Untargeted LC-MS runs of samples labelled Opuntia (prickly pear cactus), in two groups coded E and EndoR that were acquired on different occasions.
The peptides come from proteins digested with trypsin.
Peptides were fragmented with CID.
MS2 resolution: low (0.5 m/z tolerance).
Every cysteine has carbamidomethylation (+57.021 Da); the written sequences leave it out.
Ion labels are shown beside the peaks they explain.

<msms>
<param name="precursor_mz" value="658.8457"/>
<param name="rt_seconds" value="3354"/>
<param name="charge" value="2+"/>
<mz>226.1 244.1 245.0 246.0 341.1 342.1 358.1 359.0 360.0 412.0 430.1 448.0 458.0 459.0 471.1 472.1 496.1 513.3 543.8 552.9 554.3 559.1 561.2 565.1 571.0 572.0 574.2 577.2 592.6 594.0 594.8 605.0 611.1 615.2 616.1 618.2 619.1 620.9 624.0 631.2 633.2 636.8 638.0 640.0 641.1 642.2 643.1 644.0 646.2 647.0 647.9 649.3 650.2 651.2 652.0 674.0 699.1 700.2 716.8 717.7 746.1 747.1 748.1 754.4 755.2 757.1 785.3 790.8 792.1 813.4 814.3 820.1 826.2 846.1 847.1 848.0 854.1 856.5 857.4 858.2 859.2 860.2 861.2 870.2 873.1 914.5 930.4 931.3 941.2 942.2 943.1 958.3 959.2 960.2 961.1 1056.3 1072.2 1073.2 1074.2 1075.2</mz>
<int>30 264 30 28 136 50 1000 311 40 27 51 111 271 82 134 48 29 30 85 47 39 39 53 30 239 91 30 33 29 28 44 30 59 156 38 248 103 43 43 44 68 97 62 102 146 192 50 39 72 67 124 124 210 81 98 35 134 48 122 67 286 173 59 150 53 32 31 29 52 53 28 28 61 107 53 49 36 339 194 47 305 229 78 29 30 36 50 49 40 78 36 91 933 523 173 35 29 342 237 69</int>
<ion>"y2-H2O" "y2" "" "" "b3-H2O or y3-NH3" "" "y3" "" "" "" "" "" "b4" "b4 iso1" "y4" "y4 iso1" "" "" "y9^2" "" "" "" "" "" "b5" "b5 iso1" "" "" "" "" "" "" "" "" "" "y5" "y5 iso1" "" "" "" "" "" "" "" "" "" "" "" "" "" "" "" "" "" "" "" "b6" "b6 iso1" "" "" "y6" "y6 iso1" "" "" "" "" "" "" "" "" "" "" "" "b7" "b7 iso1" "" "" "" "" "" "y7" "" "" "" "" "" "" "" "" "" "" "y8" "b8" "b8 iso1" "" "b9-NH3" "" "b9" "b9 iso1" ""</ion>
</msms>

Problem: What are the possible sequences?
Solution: DDQVIQFINPK - confident

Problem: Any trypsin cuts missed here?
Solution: Zero.

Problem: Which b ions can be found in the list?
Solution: b4, b5, b6, b7, b8 and b9.

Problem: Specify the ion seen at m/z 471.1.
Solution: m/z: 471.1 | Ion: y4 | Description: the last 4 residues (INPK), charge 1+